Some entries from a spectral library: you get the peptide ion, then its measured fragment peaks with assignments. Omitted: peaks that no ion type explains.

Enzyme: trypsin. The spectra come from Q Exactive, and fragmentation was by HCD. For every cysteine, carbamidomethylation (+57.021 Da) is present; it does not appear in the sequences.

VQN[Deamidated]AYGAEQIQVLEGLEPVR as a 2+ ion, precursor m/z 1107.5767
m/z 175.119 intensité 33 y1
m/z 200.139 intensité 19 a2
m/z 228.134 intensité 41 b2
m/z 242.150 intensité 30 internal-QI
m/z 315.133 intensité 12 internal-QN[Deamidated]A
m/z 343.161 intensité 21 b3
m/z 371.193 intensité 14 internal-EQI
m/z 371.240 intensité 41 y3
m/z 414.198 intensité 13 b4
m/z 500.285 intensité 22 y4
m/z 670.391 intensité 34 y6
m/z 755.424 intensité 26 y13^2
m/z 799.431 intensité 25 y7
m/z 912.518 intensité 38 y8
m/z 1011.588 intensité 22 y9
m/z 1075.513 intensité 19 b10
m/z 1139.644 intensité 44 y10
m/z 1252.723 intensité 27 y11
m/z 1380.787 intensité 23 y12
m/z 1509.834 intensité 100 y13
m/z 1580.862 intensité 13 y14
m/z 1637.890 intensité 40 y15
m/z 1800.948 intensité 22 y16
m/z 1987.025 intensité 13 y18
Confidence: 99%

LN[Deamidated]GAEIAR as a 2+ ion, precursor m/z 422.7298
m/z 86.097 intensité 100 immonium L/I
m/z 173.056 intensité 1 internal-N[Deamidated]G
m/z 175.119 intensité 8 y1
m/z 201.123 intensité 16 a2
m/z 229.117 intensité 8 b2
m/z 244.094 intensité 2 internal-N[Deamidated]GA
m/z 246.157 intensité 5 y2
m/z 258.146 intensité 2 a3
m/z 286.141 intensité 2 b3
m/z 359.240 intensité 8 y3
m/z 488.283 intensité 11 y4
m/z 559.324 intensité 4 y5
m/z 616.341 intensité 20 y6
m/z 713.361 intensité 3 y7-H2O
m/z 714.349 intensité 3 y7-NH3
m/z 731.368 intensité 30 y7
Confidence: 99%

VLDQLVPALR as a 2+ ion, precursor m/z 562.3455
m/z 84.045 intensité 5 immonium Q-NH3
m/z 86.097 intensité 100 immonium L/I
m/z 101.072 intensité 9 immonium Q
m/z 157.134 intensité 6 internal-AL-CO
m/z 175.119 intensité 18 y1
m/z 185.131 intensité 4 internal-AL
m/z 185.165 intensité 80 a2
m/z 197.129 intensité 4 internal-VP
m/z 201.123 intensité 4 internal-LD-CO
m/z 213.160 intensité 37 b2
m/z 229.118 intensité 5 internal-LD
m/z 242.150 intensité 3 internal-QL
m/z 244.093 intensité 21 internal-DQ
m/z 288.202 intensité 4 y2
m/z 328.188 intensité 12 b3
m/z 357.177 intensité 23 internal-LDQ
m/z 439.270 intensité 5 y4-NH3
m/z 456.246 intensité 8 b4
m/z 456.295 intensité 87 y4
m/z 470.261 intensité 6 internal-LDQL
m/z 541.337 intensité 5 a5
m/z 555.363 intensité 52 y5
m/z 569.330 intensité 9 b5
m/z 668.447 intensité 38 y6
m/z 779.481 intensité 5 y7-NH3
m/z 796.506 intensité 22 y7
m/z 894.508 intensité 5 y8-NH3
m/z 911.531 intensité 65 y8
m/z 1024.619 intensité 4 y9
Confidence: 99%